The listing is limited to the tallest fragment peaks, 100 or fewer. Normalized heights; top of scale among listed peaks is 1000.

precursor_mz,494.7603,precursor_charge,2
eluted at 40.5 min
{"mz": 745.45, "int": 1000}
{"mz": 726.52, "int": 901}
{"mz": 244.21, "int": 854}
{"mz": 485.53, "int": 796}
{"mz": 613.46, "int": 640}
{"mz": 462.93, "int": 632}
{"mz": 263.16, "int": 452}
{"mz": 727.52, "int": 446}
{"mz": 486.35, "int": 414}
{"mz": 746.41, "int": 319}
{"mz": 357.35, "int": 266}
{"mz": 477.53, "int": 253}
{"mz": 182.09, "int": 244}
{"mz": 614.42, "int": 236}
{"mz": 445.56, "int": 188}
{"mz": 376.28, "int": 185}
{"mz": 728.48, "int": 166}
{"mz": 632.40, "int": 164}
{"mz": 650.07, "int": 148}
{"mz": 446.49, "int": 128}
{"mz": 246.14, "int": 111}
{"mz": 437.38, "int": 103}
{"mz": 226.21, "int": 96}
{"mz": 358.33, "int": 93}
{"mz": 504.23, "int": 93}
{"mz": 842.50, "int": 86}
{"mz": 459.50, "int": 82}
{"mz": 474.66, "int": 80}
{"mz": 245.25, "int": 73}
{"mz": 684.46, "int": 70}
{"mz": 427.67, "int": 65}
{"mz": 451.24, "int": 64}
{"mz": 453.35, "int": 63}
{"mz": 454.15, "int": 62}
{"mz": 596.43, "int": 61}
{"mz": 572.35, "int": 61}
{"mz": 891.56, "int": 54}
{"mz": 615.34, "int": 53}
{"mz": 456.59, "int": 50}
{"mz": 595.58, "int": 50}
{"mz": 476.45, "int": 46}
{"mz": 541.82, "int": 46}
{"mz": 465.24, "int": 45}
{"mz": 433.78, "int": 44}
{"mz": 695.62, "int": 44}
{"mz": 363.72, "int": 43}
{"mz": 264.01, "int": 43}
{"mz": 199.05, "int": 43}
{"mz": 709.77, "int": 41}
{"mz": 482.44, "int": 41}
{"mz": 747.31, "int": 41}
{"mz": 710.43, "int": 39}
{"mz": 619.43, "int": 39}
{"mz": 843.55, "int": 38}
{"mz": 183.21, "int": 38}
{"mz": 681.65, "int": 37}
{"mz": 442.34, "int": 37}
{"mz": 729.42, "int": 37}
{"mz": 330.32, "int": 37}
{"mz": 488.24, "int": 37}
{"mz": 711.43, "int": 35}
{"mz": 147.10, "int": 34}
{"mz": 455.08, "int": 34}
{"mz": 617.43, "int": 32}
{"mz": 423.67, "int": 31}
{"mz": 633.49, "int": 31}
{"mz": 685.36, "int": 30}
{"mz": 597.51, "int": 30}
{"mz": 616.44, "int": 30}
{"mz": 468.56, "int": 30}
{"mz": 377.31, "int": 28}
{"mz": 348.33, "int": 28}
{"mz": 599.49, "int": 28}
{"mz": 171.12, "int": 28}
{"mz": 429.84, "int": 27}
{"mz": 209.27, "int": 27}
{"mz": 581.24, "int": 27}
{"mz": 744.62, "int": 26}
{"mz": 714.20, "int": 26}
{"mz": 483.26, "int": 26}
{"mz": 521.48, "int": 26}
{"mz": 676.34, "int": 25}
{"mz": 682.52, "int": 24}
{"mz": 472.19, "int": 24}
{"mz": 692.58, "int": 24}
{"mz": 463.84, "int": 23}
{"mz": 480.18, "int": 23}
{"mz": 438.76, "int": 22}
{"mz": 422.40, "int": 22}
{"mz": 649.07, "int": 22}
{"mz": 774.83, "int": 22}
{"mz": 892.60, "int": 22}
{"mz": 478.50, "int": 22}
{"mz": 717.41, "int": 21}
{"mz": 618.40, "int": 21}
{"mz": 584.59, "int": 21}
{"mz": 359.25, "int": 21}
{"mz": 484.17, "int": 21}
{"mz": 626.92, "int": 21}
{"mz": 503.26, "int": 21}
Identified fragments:
147.10: y1+
226.21: y2-H2O+
244.21: y2+
246.14: b2-NH3+
263.16: b2+
348.33: a3+
357.35: y3+
358.33: y3+ M+1
376.28: b3+
377.31: b3+ M+1
437.38: y7++
485.53: y4+
504.23: b4+
596.43: y5-NH3+
597.51: y5-NH3+ M+1
613.46: y5+
614.42: y5+ M+1
632.40: b5+
633.49: b5+ M+1
726.52: y6+
727.52: y6+ M+1
745.45: b6+
746.41: b6+ M+1
842.50: b7+
843.55: b7+ M+1
Match: DM[Oxidation]IQQLPK
Confidence: 0.99
Alternative assignments: none found
Chemical formula: C42H73N11O14S; Calculated mass: 987.5059 Da; Bonds covered: 7 of 7; Measured neutral mass: 987.506 Da; Residues the ladder does not order: none

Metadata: Organism(s): Magallana gigas. Recorded for this sample: material: gill mitochondria; extract: phosphoprotein-enriched mitochondrial proteins. The enzyme used for digestion was trypsin. Fragmentation was carried out by CID. Fragment m/z values are accurate only to about 0.5.